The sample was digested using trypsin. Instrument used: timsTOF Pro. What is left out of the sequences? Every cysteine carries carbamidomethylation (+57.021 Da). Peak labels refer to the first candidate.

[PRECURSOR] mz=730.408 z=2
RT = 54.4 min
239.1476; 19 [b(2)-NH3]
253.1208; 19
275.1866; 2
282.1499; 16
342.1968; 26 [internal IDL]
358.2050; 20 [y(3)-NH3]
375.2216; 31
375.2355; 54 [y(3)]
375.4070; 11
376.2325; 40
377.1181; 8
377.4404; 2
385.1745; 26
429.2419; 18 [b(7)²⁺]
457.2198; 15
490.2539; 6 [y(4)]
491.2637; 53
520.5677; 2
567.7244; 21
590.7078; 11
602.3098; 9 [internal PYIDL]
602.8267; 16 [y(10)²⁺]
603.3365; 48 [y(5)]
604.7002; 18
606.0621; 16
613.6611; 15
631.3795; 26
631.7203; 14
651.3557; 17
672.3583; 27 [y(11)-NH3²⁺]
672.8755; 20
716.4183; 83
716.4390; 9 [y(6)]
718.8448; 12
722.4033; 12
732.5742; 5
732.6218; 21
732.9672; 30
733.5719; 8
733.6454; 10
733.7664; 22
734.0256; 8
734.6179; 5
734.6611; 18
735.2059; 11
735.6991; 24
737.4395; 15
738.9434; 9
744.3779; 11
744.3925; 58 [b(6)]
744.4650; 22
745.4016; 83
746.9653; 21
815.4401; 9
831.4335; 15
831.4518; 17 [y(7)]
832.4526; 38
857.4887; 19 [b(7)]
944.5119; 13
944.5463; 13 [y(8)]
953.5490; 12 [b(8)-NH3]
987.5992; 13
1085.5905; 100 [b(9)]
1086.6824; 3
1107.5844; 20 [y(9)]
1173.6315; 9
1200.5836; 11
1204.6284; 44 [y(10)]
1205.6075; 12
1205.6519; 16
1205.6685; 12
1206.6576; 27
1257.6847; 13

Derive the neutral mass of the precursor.
Mass (neutral) 1458.801 Da, computed as (m/z − 1.00728) × 2.

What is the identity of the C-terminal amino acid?
Arginine, written R.

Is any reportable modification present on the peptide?
Negative.

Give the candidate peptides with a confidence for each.
VRPYIDLIDSLR
Confidence: 99%

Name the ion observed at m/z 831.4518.
It is y(7) at m/z 831.4518: the last 7 residues (DLIDSLR), charge 1+.

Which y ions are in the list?
y3, y4, y5, y6, y7, y8, y9 and y10.